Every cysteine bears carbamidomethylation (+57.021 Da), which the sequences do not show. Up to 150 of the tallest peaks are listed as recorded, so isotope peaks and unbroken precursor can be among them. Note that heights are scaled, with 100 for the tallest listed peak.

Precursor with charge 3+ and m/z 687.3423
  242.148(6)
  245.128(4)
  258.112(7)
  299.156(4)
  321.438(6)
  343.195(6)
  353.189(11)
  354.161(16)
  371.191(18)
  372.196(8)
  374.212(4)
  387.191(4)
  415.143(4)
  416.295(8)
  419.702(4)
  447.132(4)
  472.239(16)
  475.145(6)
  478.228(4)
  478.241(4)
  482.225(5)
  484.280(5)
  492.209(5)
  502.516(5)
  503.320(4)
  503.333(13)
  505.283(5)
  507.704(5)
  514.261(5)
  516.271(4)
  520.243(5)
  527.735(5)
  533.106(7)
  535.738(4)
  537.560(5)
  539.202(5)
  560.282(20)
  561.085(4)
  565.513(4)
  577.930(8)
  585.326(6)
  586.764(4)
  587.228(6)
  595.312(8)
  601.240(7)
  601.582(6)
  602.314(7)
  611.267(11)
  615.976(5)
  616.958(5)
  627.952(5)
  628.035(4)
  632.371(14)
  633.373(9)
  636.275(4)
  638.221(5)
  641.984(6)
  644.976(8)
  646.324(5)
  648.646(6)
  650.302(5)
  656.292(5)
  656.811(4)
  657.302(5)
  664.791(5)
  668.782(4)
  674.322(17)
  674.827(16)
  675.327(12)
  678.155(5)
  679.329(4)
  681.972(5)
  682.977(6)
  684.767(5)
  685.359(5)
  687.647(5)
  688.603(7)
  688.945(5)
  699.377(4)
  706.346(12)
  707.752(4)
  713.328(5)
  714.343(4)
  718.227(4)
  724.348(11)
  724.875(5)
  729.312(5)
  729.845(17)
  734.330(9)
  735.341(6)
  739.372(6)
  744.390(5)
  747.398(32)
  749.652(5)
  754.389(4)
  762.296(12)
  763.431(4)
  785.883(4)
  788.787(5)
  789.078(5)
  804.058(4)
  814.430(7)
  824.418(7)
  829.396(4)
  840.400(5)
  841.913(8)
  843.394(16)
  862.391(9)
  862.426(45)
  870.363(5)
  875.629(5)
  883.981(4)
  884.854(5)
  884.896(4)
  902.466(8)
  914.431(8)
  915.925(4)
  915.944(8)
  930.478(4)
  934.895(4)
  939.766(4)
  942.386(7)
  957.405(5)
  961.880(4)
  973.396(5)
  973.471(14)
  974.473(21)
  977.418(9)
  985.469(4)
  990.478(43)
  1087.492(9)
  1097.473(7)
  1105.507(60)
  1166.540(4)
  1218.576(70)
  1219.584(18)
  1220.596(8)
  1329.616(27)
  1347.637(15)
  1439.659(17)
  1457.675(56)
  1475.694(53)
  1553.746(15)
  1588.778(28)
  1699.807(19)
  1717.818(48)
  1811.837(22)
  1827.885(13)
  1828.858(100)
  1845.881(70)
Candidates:
1. TLQEIQELDQDDESLRK: 99%
Modifications: none
Error: -0.9 ppm
Intensity explained: 50%
Bond coverage: 12 of 16
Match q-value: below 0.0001
Identified fragments: y3 at 416.295, y4 at 503.333, y5 at 632.371, y6 at 747.398, y7 at 862.426, y8 at 990.478, y9 at 1105.507, y11 at 1347.637, y11^2 at 674.322, y12 at 1475.694, y13 at 1588.778, y14 at 1717.818, y15 at 1845.881, b3 at 343.195, b4 at 472.239, b5 at 585.326, y9-18 at 1087.492, y11-18 at 1329.616, y12-18 at 1457.675, y12-17^2 at 729.845, y13-18^2 at 785.883, y14-18 at 1699.807, y15-18 at 1827.885, y15-17 at 1828.858, y15-18^2 at 914.431, b7-18 at 824.418, internal LQ at 242.148, internal LQE at 371.191, internal DDES at 447.132, internal LQE isotope at 372.196, y5 isotope at 633.373, y11^2 isotope at 674.827, y11^2 2nd isotope at 675.327

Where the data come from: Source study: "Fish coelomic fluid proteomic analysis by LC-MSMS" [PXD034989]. The proteins had been digested by trypsin. Instrument used: timsTOF Pro.